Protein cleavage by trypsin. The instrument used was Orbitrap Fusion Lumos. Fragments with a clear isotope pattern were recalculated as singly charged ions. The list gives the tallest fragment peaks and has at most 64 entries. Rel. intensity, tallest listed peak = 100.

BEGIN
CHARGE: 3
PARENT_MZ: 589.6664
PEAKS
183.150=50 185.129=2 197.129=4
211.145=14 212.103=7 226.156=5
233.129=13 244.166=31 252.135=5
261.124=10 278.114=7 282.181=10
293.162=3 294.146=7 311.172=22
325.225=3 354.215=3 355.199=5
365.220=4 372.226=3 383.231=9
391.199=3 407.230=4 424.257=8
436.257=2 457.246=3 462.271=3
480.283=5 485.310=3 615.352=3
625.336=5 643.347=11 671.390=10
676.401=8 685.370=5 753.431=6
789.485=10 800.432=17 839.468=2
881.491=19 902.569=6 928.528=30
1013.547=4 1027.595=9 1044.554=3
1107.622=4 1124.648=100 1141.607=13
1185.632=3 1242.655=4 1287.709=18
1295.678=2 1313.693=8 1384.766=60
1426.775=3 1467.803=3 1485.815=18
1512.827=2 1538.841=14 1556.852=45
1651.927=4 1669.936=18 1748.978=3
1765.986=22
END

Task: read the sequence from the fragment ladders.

The 3+ precursor at m/z 589.6664 corresponds to a neutral mass of 1765.977 Da.

Series: y; read from: C-terminus; start: water plus a proton (19.018):
y2 244.166: +225.148 = possibly K + P
y3 372.226: +128.060 = Q
y4 485.310: +113.084 = L/I
y5 671.390: +186.080 = W
y6 800.432: +129.042 = E
y7 928.528: +128.096 = K
y8 1027.595: +99.067 = V
y9 1124.648: +97.053 = P
y10 1287.709: +163.061 = Y
y11 1384.766: +97.057 = P
y12 1485.815: +101.049 = T
y13 1556.852: +71.037 = A
y14 1669.936: +113.084 = L/I
Delta (MH+ - last y): 97.05 = P

b ions, from the N-terminus, starting at a proton (1.007):
b2 211.145: +210.138 = possibly L/I + P
b3 282.181: +71.036 = A
b4 383.231: +101.050 = T
b5 480.283: +97.052 = P
b6 643.347: +163.064 = Y
b8 839.468: +196.121 = possibly P + V

These steps get as far as PLATPYPVKEWLQ<225.148>, leaving the gaps open. Mass does not tell L from I, so L stands for either.

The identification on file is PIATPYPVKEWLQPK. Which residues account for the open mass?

The gap of 225.148 is PK, calculated 225.148.
Calculated mass 1765.977 Da; observed 1765.977 Da.

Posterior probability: 99%
Assigned peaks:
183.150	a2
185.129	internal IA
197.129	internal PV
211.145	b2
226.156	y2-H2O
233.129	internal PY-CO
244.166	y2
261.124	internal PY
282.181	b3
325.225	internal PVK
354.215	y3-H2O
355.199	y3-NH3
365.220	b4-H2O
372.226	y3
383.231	b4
457.246	internal PYPV
462.271	b5-H2O
480.283	b5
485.310	y4
615.352	a6
625.336	b6-H2O
643.347	b6
671.390	y5
753.431	internal PVKEWL
800.432	y6
839.468	b8
928.528	y7
1027.595	y8
1107.622	y9-NH3
1124.648	y9
1287.709	y10
1384.766	y11
1467.803	y12-H2O
1485.815	y12
1538.841	y13-H2O
1556.852	y13
1651.927	y14-H2O
1669.936	y14